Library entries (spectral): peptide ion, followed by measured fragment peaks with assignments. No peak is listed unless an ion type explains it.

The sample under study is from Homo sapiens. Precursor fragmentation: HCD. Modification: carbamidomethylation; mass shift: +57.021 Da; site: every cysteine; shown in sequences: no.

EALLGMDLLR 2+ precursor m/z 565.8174
173.0929 90 a2
175.1198 79 y1
183.0771 55 b2-H2O
199.1815 66 LL-CO internal
201.0880 254 b2
227.1761 27 LL internal
271.1768 12 y2-NH3
288.2032 24 y2
296.1617 59 b3-H2O
304.0967 13 GMD internal
314.1725 135 b3
401.2886 106 y3
409.2399 33 y7++
417.1811 11 LGMD internal
466.2664 32 b5-H2O
516.3171 111 y4
647.3586 100 y5
687.3550 12 y6-NH3
704.3793 999 y6
817.4633 371 y7
930.5531 97 y8
1001.5910 23 y9
Certainty: almost certain, 99%

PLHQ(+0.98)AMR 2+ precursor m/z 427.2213
110.0719 280 immonium H
158.0928 11 y1-NH3
175.1196 100 y1
183.1498 449 a2
193.1340 32 b2-H2O
211.1450 95 b2
251.1514 85 LH internal
267.1116 56 HQ(+0.98) internal
289.1330 14 y2-NH3
306.1594 15 y2
322.1534 999 y5++
348.2049 88 b3
377.1981 203 y3
378.6952 187 y6++
418.2177 37 precursor-H2O++
418.7138 28 precursor-NH3++
488.2310 33 y4-H2O
506.2412 522 y4
548.2846 15 b5
626.2750 38 y5-NH3
643.2997 818 y5
756.3828 209 y6
Certainty: almost certain, 99%

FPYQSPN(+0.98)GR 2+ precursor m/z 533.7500
112.0875 37 immonium R-NH3
120.0815 590 immonium F
136.0763 864 immonium Y
158.0926 211 y1-NH3
175.1198 559 y1
217.1340 255 a2
232.1416 999 y2
233.1289 358 PY-CO internal
245.1289 100 b2
261.1238 261 PY internal
292.1292 81 YQ internal
347.1693 321 y3
389.1839 99 PYQ internal
444.2202 255 y4
460.2181 134 y8++
531.2541 131 y5
642.2871 281 y6-NH3
659.3055 116 y6
822.3840 702 y7
Certainty: almost certain, 99%